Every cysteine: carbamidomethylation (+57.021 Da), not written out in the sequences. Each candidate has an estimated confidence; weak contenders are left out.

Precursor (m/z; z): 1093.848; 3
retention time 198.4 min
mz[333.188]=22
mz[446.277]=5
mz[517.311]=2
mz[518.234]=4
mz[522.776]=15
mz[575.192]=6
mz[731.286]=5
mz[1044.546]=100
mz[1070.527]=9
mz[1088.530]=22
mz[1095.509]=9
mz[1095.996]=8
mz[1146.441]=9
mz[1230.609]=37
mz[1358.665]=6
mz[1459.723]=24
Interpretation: DVGSVGQFAGGVPAM(ox)CDGVTQGEPGMELAIASR [0.60] or something else [0.40]
Measured neutral mass: 3278.522 Da
Assignments:
* 333.188 = y3
* 446.277 = y4
* 517.311 = y5
* 522.776 = y10++
* 1044.546 = y10
* 1230.609 = y12
* 1358.665 = y13
* 1459.723 = y14

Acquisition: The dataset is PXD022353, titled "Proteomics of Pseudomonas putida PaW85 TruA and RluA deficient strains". Sample species: Pseudomonas putida KT2440. The sample: strain: PaW85 (KT2440 isogenic); material: whole cells; genotype: wild type; medium: M9 glucose + casamino acids; time: mid-log phase. Proteins were proteolysed with trypsin. The measurements were made on LTQ Orbitrap XL.